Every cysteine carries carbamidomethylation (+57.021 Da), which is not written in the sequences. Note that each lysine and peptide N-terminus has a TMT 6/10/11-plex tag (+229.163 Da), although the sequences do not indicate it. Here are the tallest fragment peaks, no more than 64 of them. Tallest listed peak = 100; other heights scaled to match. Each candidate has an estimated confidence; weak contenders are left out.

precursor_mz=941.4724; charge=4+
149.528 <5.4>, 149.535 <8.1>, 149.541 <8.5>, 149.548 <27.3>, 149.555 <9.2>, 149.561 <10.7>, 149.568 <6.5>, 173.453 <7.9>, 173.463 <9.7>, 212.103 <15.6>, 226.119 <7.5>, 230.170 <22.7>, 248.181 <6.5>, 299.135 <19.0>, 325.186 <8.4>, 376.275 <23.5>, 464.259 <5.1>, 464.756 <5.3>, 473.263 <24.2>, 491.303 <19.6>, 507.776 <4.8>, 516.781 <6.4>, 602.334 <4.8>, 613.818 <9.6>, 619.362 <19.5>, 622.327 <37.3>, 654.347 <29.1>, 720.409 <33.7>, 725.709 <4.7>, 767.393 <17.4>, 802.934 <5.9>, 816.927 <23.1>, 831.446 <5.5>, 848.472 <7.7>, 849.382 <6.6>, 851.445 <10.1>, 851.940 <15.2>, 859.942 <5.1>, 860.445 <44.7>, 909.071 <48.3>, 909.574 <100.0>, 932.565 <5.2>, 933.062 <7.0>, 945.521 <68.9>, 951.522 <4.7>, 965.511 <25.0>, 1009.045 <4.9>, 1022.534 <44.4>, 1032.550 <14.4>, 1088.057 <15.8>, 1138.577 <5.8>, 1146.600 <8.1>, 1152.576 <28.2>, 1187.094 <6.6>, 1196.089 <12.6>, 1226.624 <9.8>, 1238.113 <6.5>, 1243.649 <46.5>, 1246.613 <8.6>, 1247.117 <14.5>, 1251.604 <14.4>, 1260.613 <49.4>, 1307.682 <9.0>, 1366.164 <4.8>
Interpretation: CCGLETKPEVSPLNMESEPNSPQTQDK
Match probability: 0.99
PTMs: only the fixed ones
Theoretical neutral mass: 3761.8519 Da
Precursor error: +2.3 ppm
Matched intensity: 71%
Cleavages seen: 19 of 26
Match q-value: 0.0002
Protein match: Sperm mitochondrial-associated cysteine-rich protein (SMCP, P49901)
Order not shown by the fragments: C1-E5, T6-K7, P8-E9, P12-L13
Explained peaks:
376.275	y1
491.303	y2
619.362	y3
720.409	y4
848.472	y5
945.521	y6
473.263	y6^2+
1032.550	y7
516.781	y7^2+
1146.600	y8
1243.649	y9
622.327	y9^2+
849.382	b5
1307.682	b7
654.347	b7^2+
767.393	b9^2+
816.927	b10^2+
860.445	b11^2+
965.511	b13^2+
1022.534	b14^2+
1088.057	b15^2+
1152.576	b16^2+
1196.089	b17^2+
1260.613	b18^2+
1366.164	b20^2+
602.334	y3-17
831.446	y5-17
464.259	y6-18^2+
464.756	y6-17^2+
507.776	y7-18^2+
1226.624	y9-17
613.818	y9-17^2+
851.445	b11-18^2+
1187.094	b17-18^2+
1251.604	b18-18^2+
212.103	int. PN
226.119	int. PQ
299.135	int. PNS
325.186	int. PLN
230.170	whole tag
851.940	b11-18^2+ isotope

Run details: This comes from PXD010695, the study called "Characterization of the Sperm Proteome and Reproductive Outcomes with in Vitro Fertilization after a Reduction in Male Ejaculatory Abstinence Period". Derived from Homo sapiens. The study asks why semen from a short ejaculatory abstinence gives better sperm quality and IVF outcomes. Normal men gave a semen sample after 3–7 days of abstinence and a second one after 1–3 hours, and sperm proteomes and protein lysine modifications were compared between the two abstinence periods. The sample: material: sperm from semen; clinical group: normal. The digest was prepared with trypsin. MS instrument: Orbitrap Fusion | fragmentation: HCD.